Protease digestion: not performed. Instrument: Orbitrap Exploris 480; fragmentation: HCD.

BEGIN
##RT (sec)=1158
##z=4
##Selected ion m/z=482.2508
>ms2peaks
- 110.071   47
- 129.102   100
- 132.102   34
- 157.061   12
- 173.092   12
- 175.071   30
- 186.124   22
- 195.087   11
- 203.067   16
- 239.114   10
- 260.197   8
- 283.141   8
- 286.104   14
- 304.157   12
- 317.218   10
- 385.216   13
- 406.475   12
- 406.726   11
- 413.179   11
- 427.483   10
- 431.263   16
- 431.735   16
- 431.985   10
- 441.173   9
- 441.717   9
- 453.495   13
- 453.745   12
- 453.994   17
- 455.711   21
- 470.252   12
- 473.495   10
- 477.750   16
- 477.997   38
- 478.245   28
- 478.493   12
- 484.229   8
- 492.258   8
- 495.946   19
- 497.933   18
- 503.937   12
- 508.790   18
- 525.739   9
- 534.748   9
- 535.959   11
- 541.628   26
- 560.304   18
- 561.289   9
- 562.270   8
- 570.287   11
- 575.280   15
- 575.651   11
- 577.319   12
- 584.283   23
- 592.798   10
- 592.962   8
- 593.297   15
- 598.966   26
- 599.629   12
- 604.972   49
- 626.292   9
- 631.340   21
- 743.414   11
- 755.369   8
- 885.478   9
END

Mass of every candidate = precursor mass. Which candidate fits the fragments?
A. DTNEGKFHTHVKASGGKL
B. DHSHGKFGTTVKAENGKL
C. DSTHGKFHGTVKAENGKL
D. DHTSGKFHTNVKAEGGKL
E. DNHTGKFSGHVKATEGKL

DSTHGKFHGTVKAENGKL, labeled C. Matched b and y ion counts: 4 for A, 10 for B, 20 for C, 12 for D and 4 for E.

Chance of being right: 0.99
Fragment matches: {"110.07": "imm(H)", "132.10": "y1", "175.07": "a2", "186.12": "GK internal", "195.09": "HG internal", "203.07": "b2", "239.11": "TH internal", "260.20": "y2", "286.10": "b3-H2O", "317.22": "y3", "385.22": "y11^3+", "406.48": "y15^4+", "406.73": "y15^4+ isotope", "413.18": "a4", "431.26": "y4", "431.74": "y16^4+", "431.99": "y16^4+ isotope", "441.17": "b4", "453.50": "y17^4+", "453.75": "y17^4+ isotope", "453.99": "y17^4+ 2nd isotope", "455.71": "b8^2+", "470.25": "HGKF internal", "477.75": "p-H2O^4+", "478.00": "p-NH3^4+", "478.25": "p-NH3^4+ isotope", "478.49": "p-NH3^4+ 2nd isotope", "484.23": "b9^2+", "495.95": "y14^3+", "508.79": "y10^2+", "525.74": "b10-H2O^2+", "534.75": "b10^2+", "541.63": "y15^3+", "560.30": "y5", "575.28": "b11-H2O^2+", "577.32": "y11^2+", "584.28": "b11^2+", "598.97": "b17^3+", "626.29": "b6", "631.34": "y6", "743.41": "y14^2+"}